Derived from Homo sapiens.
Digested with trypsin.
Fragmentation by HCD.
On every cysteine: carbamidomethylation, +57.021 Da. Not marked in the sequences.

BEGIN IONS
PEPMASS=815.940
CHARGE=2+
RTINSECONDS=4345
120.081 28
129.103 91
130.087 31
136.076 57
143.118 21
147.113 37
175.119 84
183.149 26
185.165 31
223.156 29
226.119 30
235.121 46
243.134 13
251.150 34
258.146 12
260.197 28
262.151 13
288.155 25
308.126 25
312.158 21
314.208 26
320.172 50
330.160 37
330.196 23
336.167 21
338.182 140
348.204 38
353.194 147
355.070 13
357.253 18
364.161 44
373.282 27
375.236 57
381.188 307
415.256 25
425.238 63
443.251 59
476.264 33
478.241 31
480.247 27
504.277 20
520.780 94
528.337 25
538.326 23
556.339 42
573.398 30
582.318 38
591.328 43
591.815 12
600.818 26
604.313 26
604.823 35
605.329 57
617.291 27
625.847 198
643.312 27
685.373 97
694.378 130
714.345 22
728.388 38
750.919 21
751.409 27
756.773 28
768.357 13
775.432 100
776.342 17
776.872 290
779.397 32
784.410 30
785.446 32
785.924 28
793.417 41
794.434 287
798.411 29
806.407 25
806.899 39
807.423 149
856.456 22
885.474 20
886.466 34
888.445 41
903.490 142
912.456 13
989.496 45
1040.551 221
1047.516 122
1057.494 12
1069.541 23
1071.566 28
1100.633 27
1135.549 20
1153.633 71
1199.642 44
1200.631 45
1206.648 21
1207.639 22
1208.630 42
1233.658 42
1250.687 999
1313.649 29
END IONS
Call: (carb)-SLHPIHQGITELSR
Certainty: 99%
Modifications: carbamylation on the N-terminus
Molecular formula: C70H115N23O22
Share of listed intensity explained: 54%
Protein: Kinetochore-associated protein DSN1 homolog (DSN1, Q9H410)
Protein's organism: Homo sapiens
Order taken from the database: G8-I9
Fragment assignments: y1 = 175.12; internal LH-CO = 223.16; b2-H2O = 226.12; internal HP = 235.12; internal EL = 243.13; internal LH = 251.15; y2 = 262.15; internal LHP = 348.20; a3 = 353.19; y3 = 375.24; b3 = 381.19; internal PIHQ = 476.26; b4 = 478.24; y4 = 504.28; y9^2 = 520.78; b5 = 591.33; y5 = 605.33; y11^2 = 625.85; b12^2 = 685.37; y12^2 = 694.38; b6 = 728.39; y13^2 = 750.92; y7 = 775.43; p-NH3^2 = 807.42; y8-H2O = 885.47; y8-NH3 = 886.47; y8 = 903.49; y9 = 1040.55; y10 = 1153.63; y11-NH3 = 1233.66; y11 = 1250.69